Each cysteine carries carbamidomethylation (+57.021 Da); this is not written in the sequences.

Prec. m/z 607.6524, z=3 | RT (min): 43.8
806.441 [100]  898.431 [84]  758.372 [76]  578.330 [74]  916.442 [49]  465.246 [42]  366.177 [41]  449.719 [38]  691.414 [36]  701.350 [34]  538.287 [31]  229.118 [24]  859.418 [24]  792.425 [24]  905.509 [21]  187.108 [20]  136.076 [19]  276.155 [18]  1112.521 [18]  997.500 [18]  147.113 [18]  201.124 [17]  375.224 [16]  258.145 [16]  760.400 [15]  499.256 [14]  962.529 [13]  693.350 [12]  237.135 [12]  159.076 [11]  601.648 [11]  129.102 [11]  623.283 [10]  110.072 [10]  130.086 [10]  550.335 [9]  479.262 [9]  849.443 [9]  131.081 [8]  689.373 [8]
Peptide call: VEHVLIDVGTGYYVEK
Confidence: firm, 99%
Modifications: none
Backbone bonds with an ion: 14 of 15
Protein match: Prefoldin subunit 5 (PFDN5, Q99471)
Protein positions: 79-94
Order not shown by the fragments: V1-E2
Fragment ions:
  806.441 b7
  898.431 y8-H2O
  758.372 y6
  578.330 b5
  916.442 y8
  465.246 b4
  366.177 b3
  449.719 y8-H2O++
  691.414 b6
  701.350 y5
  538.287 y4
  229.118 b2
  859.418 y7
  905.509 b8
  136.076 imm(Y)
  276.155 y2
  1112.521 y10-H2O
  997.500 y9-H2O
  147.113 y1
  201.124 a2
  375.224 y3
  258.145 y2-H2O
  499.256 y9-H2O++
  962.529 b9
  237.135 internal-HV
  159.076 internal-GT
  601.648 prec-H2O+++
  129.102 y1-H2O
  110.072 imm(H)
  130.086 y1-NH3
  550.335 a5
  479.262 internal-EHVL
  131.081 internal-GT-CO

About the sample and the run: The material is from Homo sapiens. MS/MS fragmentation: HCD.